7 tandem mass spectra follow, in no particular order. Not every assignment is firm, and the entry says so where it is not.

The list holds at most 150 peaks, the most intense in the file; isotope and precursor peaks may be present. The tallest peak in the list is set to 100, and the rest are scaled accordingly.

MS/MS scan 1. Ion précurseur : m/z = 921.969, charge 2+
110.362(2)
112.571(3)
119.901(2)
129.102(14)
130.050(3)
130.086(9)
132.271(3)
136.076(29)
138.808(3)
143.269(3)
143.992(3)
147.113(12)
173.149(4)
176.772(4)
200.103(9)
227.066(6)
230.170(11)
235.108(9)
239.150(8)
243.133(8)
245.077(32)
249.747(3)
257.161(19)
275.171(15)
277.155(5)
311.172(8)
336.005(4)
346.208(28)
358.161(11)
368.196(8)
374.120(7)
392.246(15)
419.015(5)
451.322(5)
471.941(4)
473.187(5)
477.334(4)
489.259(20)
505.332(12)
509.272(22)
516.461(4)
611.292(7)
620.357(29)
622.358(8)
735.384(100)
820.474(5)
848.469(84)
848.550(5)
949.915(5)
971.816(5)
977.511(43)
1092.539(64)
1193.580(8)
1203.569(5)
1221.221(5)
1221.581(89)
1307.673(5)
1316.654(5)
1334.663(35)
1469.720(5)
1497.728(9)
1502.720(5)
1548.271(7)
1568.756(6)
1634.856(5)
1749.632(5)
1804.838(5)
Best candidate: no confident match

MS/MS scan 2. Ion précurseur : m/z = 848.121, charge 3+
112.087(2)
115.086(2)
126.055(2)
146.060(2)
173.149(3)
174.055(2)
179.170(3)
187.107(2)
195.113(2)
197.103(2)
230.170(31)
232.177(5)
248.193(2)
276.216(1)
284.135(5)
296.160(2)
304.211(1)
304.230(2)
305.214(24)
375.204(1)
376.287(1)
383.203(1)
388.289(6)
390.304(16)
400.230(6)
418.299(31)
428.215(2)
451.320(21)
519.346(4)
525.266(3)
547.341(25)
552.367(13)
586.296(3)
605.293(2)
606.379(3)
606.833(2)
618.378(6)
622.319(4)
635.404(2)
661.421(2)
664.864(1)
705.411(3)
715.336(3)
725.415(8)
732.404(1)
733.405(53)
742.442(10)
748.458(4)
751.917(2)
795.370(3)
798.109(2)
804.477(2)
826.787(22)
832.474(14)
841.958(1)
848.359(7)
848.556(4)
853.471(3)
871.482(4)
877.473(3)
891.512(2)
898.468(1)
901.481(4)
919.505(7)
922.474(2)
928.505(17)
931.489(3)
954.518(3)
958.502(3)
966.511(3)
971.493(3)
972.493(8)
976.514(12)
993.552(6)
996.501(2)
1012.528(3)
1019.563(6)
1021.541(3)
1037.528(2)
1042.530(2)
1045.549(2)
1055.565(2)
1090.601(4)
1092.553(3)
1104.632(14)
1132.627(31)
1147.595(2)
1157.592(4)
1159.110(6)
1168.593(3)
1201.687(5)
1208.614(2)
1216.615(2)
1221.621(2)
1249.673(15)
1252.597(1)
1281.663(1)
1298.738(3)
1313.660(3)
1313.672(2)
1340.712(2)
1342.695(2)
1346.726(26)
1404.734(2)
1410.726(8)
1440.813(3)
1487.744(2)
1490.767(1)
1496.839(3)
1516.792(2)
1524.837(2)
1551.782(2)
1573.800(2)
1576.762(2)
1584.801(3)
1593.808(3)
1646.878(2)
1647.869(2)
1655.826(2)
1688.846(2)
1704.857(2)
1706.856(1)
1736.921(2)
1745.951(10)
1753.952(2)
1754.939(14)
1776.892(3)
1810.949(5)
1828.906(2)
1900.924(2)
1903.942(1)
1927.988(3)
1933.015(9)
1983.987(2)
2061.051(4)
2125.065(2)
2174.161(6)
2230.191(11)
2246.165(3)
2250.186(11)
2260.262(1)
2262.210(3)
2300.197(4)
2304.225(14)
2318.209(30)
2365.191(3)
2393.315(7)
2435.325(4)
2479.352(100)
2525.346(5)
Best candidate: unidentified

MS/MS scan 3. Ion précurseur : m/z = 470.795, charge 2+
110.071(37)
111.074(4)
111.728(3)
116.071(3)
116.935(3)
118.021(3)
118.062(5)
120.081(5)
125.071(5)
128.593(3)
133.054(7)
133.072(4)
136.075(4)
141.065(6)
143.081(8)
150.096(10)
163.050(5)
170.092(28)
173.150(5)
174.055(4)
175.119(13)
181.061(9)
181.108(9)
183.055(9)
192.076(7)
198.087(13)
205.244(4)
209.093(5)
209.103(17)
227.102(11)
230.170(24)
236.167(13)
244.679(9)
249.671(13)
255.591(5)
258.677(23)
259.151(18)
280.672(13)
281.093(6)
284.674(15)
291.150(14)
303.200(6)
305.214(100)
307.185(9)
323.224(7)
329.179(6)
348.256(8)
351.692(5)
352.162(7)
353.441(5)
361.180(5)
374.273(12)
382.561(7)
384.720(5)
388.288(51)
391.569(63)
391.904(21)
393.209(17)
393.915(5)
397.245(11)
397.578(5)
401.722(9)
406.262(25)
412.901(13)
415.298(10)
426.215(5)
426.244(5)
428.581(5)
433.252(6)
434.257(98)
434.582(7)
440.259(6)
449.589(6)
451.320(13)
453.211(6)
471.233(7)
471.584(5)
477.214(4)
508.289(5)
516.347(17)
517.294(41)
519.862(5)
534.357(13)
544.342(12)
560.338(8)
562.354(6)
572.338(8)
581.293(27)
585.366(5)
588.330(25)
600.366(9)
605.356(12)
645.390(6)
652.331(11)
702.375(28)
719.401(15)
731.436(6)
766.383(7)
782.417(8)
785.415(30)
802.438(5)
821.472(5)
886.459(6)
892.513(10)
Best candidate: no peptide assigned

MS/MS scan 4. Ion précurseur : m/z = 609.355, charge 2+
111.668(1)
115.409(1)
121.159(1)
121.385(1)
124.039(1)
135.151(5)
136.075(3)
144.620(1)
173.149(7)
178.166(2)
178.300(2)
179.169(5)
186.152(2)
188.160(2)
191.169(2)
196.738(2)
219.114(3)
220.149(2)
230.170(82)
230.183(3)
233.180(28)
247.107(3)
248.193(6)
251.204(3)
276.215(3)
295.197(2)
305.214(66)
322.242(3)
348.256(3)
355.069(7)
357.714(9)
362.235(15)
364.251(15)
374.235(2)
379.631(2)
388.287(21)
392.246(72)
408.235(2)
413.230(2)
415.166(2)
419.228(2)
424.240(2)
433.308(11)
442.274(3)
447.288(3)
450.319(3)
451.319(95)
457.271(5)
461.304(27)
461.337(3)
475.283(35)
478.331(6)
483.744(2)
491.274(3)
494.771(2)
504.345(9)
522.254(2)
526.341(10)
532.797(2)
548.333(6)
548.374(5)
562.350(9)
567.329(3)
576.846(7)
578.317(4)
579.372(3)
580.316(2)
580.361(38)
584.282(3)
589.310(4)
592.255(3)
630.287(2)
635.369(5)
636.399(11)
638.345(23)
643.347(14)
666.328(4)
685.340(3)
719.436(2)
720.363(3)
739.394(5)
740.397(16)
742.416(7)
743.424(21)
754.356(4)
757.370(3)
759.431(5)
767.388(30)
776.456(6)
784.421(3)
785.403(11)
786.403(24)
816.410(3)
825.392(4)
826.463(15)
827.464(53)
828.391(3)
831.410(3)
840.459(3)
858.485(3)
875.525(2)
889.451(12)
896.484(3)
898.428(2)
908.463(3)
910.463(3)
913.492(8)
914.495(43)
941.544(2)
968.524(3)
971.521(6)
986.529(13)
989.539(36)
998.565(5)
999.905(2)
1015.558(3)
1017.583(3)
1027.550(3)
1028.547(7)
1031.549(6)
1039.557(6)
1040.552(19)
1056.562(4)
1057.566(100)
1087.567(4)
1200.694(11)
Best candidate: unidentified

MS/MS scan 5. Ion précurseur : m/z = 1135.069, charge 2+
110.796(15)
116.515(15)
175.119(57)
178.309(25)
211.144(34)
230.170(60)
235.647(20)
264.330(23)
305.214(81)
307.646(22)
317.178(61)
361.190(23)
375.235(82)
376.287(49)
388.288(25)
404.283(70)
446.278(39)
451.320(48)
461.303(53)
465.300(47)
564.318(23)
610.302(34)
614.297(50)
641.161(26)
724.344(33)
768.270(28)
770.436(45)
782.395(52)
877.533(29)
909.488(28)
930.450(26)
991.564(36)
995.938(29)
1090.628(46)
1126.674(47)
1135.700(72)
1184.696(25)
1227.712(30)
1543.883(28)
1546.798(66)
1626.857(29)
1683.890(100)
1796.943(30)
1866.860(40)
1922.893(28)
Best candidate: [+304.2071]-VGC[+45.9877]NPNEDVAIFAVDSLR, probability 0.90
Ions assigned:
375.235: y3
305.214: tag ion
404.283: b1
175.119: y1
461.303: b2
376.287: a1
1090.628: y10
991.564: y9
610.302: b3
724.344: b4

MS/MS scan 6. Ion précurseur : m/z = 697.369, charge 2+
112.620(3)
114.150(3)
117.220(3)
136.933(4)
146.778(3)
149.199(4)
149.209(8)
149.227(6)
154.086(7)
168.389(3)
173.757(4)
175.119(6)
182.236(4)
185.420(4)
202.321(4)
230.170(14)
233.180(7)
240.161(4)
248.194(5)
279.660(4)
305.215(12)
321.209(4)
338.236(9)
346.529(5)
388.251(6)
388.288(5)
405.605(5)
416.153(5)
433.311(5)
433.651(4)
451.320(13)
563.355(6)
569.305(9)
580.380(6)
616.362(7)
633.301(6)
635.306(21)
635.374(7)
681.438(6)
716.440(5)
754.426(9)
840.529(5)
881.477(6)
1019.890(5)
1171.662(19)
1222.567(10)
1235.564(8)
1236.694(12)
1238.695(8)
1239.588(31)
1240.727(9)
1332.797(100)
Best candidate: unknown

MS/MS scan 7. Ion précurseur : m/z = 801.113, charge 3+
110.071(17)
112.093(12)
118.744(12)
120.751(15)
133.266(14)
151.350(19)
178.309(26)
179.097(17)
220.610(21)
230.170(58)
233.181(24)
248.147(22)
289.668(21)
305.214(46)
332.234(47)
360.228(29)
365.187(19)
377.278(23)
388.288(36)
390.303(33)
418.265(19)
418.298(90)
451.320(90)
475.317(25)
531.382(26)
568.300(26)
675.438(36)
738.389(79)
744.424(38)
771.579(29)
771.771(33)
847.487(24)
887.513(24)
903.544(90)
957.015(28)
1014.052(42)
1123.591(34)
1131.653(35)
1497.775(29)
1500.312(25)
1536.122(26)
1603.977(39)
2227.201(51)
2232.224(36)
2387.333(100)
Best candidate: not identified

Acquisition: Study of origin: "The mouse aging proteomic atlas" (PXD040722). Source organism: Mus musculus. Enzyme used for proteolysis: trypsin. The spectra were recorded on Orbitrap Fusion Lumos.